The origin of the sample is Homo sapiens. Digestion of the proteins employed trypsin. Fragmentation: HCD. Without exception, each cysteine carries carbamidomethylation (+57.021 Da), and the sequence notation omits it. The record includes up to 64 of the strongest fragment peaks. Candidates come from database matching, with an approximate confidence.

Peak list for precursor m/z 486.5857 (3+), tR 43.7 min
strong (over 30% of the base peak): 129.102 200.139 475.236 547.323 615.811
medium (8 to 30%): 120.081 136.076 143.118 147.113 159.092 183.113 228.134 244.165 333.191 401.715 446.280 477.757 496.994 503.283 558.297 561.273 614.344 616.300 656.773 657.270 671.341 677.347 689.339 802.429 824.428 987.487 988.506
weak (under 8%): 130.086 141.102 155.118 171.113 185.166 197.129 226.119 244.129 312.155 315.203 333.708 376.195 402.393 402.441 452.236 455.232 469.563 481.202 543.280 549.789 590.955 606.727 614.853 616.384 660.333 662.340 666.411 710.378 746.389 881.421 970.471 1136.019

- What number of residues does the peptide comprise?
  11 residues.

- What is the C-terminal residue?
  Residue: lysine (K).

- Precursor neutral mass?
  It is 1456.735 Da, since (m/z − 1.00728) × 3 gives that value.

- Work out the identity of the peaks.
  147.113 (y1), 333.191 (y2), 446.280 (y3), 547.323 (y4), 824.428 (y6), 987.487 (y7), 558.297 (y8^2+), 615.811 (y9^2+), 228.134 (b2), 129.102 (y1-18), 130.086 (y1-17), 970.471 (y7-17), 549.789 (y8-17^2+), 200.139 (a2), 244.129 (internal-DK), 136.076 (immonium Y), 159.092 (immonium W)

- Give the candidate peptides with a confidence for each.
  * NIDKYNYTLWK - near certain, 99%

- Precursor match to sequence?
  The calculated m/z is 486.5856, so the error is +0.1 ppm.

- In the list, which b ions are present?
  b2.

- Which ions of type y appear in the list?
  y1, y2, y3, y4, y6, y7, y8 and y9.